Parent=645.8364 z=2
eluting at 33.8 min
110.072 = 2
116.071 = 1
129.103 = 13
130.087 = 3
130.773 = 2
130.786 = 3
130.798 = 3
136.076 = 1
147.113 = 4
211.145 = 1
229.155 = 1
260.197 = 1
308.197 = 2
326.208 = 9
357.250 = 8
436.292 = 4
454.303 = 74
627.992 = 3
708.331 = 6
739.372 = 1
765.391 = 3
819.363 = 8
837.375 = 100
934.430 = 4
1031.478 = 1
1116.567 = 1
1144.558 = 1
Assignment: EVRSYSDPPLK - 0.90
Chemical formula: C57H91N15O19 | Calculated monoisotopic mass: 1289.6616 Da | Intensity explained: 87% | Cleavages seen: 4 of 10 | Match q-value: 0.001 | Protein: Heterogeneous nuclear ribonucleoprotein F (HNRNPF, P52597) | Protein's organism: Homo sapiens | Order not fixed by the main ion series: E1-D7
Fragment assignments:
837.38	b7
454.30	y4
129.10	y1-18
819.36	b7-18
357.25	y3
147.11	y1
934.43	b8
436.29	y4-18
130.09	y1-17
308.20	PPL internal
1116.57	a10
136.08	imm(Y)
260.20	y2
211.15	PL internal
1031.48	b9
1144.56	b10

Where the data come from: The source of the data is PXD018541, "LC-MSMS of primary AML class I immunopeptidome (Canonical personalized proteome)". Sample organism: Homo sapiens. Sample conditions: material: leukemic blasts; clinical group: acute myeloid leukemia; extract: MHC class I peptides. Data were acquired on peptides that had not been treated with a protease. Data were collected on Q Exactive HF.